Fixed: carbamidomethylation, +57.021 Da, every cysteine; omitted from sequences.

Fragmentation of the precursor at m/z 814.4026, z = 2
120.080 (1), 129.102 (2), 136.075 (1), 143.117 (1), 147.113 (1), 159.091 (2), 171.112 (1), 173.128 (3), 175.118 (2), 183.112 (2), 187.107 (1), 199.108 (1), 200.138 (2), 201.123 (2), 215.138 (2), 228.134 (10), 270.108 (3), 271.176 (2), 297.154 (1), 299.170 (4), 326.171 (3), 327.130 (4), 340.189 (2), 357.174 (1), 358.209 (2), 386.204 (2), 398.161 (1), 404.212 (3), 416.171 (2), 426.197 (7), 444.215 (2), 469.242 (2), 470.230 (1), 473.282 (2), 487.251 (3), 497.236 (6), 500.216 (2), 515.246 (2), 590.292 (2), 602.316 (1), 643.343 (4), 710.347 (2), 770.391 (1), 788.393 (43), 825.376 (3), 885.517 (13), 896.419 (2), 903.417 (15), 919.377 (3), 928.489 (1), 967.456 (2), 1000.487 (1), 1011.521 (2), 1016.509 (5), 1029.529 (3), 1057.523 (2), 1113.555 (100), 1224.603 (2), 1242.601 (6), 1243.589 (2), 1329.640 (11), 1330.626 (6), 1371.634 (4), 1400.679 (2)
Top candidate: AGVASEPIDPTWDAAK
Match confidence: firm
PTMs: none
Monoisotopic mass: 1626.7890 Da
Error: +1.0 ppm
Matched intensity: 73%
Bond coverage: 10 of 15
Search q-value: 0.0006
Neutral mass: 1626.791 Da
Termini: one end was not made by the enzyme
Order taken from the database: A1-V3, P10-T11, D13-A15
Peaks accounted for:
1113.555	y10
788.393	y7
903.417	y8
1329.640	y12
228.134	b3
497.236	b6-H2O
1242.601	y11
1016.509	y9
299.170	b4
326.171	internal PID
404.212	y4
487.251	a6
590.292	y5
1400.679	y13
340.189	internal EPI
271.176	y3-H2O
500.216	internal DPTW
358.209	a5
201.123	y2-NH3
159.091	W immonium
515.246	b6
710.347	internal PIDPTW
386.204	b5
200.138	a3
129.102	y1-H2O
171.112	internal VA
147.113	y1
770.391	y7-H2O
143.117	internal VA-CO
199.108	internal PT

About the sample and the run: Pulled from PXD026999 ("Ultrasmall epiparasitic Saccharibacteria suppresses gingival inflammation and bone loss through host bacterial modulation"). This sample is of Schaalia odontolytica origin. Experimental condition: material: cell wall; medium: brain heart infusion (BHI) broth; time: 24 h growth; extract: mutanolysin-released cell wall proteins. Protease: trypsin. The instrument used was Orbitrap Fusion.